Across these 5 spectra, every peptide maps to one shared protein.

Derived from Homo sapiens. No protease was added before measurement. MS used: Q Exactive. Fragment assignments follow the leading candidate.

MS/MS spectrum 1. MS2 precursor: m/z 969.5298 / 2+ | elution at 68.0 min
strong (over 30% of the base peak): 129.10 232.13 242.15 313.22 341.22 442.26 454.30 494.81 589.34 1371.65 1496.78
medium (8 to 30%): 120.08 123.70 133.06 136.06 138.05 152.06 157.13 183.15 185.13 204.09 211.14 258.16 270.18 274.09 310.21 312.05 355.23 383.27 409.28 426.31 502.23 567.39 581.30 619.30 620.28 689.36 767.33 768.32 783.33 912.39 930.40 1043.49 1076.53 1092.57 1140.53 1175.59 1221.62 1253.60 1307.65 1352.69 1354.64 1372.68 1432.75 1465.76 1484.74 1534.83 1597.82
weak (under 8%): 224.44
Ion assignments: 133.06 [y1 +N], 232.13 [y2 +V], 442.26 [y4 +PI], 589.34 [y5 +F], 1371.65 [y11], 1484.74 [y12 +I], 1597.82 [y13 +L], 185.13 [b2 +AI], 242.15 [b3 +G], 341.22 [b4 +V], 454.30 [b5 +L], 567.39 [b6 +I], 1221.62 [b11], 1496.78 [b13 +KF], 1354.64 [y11-17], 157.13 [a2], 313.22 [a4], 426.31 [a5], 183.15 [PI-28 internal], 211.14 [PI internal], 270.18 [IGV internal], 310.21 [PIV internal], 383.27 [IGVL internal], 120.08 [F immonium]
Interpretation: AIGVLIYM(+15.99)DQTKFPIVN 99%

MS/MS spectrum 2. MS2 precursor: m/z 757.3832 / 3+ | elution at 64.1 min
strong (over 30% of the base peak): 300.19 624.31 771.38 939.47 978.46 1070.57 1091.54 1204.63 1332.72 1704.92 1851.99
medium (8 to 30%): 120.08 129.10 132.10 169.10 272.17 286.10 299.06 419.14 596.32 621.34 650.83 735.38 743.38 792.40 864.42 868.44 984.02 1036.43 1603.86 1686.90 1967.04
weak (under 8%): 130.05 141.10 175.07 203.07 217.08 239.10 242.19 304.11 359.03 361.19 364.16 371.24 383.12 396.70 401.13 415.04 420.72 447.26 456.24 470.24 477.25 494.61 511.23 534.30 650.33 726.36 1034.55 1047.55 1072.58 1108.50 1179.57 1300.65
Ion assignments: 272.17 [y2 +PR], 371.24 [y3 +V], 534.30 [y4 +Y], 621.34 [y5 +S], 735.38 [y6 +N], 864.42 [y7 +E], 978.46 [y8 +N], 1091.54 [y9 +L], 1204.63 [y10 +L], 1332.72 [y11 +K], 1603.86 [y14 +GTI], 1704.92 [y15 +T], 1851.99 [y16 +F], 1967.04 [y17 +D], 984.02 [y17(2+)], 1034.55 [y18(2+) +T], 203.07 [b2 +DS], 304.11 [b3 +T], 419.14 [b4 +D], 1179.57 [b11], 1686.90 [y15-18], 286.10 [b3-18], 401.13 [b4-18], 175.07 [a2], 217.08 [TD internal], 242.19 [IK internal], 120.08 [F immonium]
Interpretation: DSTDFTGTIKLLNENSYVPR 99%

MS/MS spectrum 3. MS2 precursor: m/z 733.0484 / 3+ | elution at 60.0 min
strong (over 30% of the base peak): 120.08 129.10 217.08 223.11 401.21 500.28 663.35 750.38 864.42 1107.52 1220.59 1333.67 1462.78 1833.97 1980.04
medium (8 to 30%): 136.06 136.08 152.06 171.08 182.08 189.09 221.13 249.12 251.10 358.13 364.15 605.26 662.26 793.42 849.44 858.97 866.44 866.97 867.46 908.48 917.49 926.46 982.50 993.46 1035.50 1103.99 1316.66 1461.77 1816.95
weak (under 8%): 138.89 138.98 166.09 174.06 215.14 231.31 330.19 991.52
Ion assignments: 401.21 [y3 +PRE], 500.28 [y4 +V], 663.35 [y5 +Y], 750.38 [y6 +S], 864.42 [y7 +N], 993.46 [y8 +E], 1220.59 [y10 +LN], 1333.67 [y11 +L], 1461.77 [y12 +K], 866.97 [y15(2+) +GTI], 1833.97 [y16 +T], 917.49 [y16(2+)], 217.08 [b2 +TD], 364.15 [b3 +F], 1816.95 [y16-17], 908.48 [y16-18(2+)], 982.50 [y17-17(2+)], 605.26 [b6-18], 1316.66 [b12-17], 189.09 [a2], 215.14 [TI internal], 221.13 [FT-28 internal], 223.11 [SY-28 internal], 249.12 [FT internal], 251.10 [SY internal], 120.08 [F immonium], 136.08 [Y immonium], 1462.78 [y12 13C]
Interpretation: TDFTGTIKLLNENSYVPRE 99%

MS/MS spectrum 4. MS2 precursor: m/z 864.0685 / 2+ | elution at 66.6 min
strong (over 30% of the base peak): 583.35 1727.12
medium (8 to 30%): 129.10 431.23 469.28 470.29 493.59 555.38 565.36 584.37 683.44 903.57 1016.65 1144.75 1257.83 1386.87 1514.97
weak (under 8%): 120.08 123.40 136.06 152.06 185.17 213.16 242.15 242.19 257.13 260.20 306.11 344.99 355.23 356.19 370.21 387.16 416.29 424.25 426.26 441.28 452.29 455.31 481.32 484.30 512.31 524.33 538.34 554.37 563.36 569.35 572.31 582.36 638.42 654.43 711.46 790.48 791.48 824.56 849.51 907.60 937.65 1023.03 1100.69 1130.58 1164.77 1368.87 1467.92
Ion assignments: 260.20 [y2 +IK], 416.29 [y4 +GV], 563.36 [y5 +F], 790.48 [y7 +NI], 903.57 [y8 +L], 452.29 [y8(2+)], 1016.65 [y9 +I], 1144.75 [y10 +K], 1257.83 [y11 +I], 1386.87 [y12 +E], 1514.97 [y13 +K], 213.16 [b2 +VL], 470.29 [b4 +KE], 711.46 [b6 +IK], 824.56 [b7 +I], 937.65 [b8 +L], 1164.77 [b10 +NI], 1368.87 [b12 +FG], 1467.92 [b13 +V], 129.10 [y1-18], 242.19 [y2-18], 185.17 [a2], 1727.12 [prec], 120.08 [F immonium]
Interpretation: VLKEIKILNIFGVIK 99%

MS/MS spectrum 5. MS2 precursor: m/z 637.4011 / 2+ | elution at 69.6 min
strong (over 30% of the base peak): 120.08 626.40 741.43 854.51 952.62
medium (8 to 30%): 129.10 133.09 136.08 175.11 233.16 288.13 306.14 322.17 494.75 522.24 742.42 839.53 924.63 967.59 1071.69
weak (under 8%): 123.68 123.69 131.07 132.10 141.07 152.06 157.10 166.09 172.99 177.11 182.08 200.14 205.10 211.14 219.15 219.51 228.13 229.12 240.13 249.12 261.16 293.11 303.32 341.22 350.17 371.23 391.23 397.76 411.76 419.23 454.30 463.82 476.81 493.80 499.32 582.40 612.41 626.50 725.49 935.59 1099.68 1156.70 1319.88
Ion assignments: 175.11 [y2 +GV], 322.17 [y3 +F], 371.23 [b3 +KEI], 499.32 [b4 +K], 612.41 [b5 +I], 725.49 [b6 +L], 839.53 [b7 +N], 952.62 [b8 +I], 476.81 [b8(2+)], 1099.68 [b9 +F], 1156.70 [b10 +G], 157.10 [y2-18], 240.13 [b2-18], 411.76 [b7-17(2+)], 935.59 [b8-17], 924.63 [a8], 1071.69 [a9]
Interpretation: KEIKILNIFGV 99%

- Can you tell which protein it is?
  Transferrin receptor protein 1 (TFRC, P02786).

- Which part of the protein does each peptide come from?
  DSTDFTGTIKLLNENSYVPR (136-155), TDFTGTIKLLNENSYVPRE (138-156), AIGVLIYMDQTKFPIVN (276-292), VLKEIKILNIFGVIK (380-394), KEIKILNIFGV (382-392).

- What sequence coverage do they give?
  53/760 residues (7%).